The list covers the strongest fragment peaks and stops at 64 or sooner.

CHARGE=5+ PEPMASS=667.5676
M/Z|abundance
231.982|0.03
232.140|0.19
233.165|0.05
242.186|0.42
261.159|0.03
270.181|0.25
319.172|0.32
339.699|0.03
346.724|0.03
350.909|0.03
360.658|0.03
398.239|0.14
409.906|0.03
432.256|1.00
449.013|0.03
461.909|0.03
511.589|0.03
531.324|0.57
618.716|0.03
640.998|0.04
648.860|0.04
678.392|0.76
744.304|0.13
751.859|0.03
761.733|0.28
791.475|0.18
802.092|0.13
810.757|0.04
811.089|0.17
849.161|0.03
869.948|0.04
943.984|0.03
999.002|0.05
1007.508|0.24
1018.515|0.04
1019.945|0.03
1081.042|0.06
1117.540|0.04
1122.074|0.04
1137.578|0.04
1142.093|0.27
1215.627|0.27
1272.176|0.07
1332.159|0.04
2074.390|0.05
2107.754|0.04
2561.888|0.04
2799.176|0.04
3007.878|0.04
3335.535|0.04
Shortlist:
1. (cam)-IVQFQSKPNTILLPHHADADFLLFVLSGR: 0.30
2. another sequence or form: 0.70
Precursor neutral mass: 3332.802 Da
What each peak is:
232.140: y2
233.165: int(FL-CO)
242.186: a2
261.159: int(FL)
270.181: b2
319.172: y3
339.699: y6++
398.239: b3
432.256: y4
531.324: y5
678.392: y6
761.733: b20+++
791.475: y7
810.757: b21+++
1142.093: b20++
1215.627: b21++
1272.176: b22++

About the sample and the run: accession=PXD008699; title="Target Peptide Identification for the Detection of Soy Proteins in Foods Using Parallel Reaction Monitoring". Sample from Glycine max. Soy ingredients extracted in 50 mM Tris-HCl pH 8.6 with 6 M urea, 20 mM DTT, 1% PVPP; in-solution trypsin digestion, C18 spin column cleanup; LC-MS/MS top 10 data-dependent acquisition on Q Exactive Plus Orbitrap. Proteins were digested with trypsin. Fragmentation was done with HCD.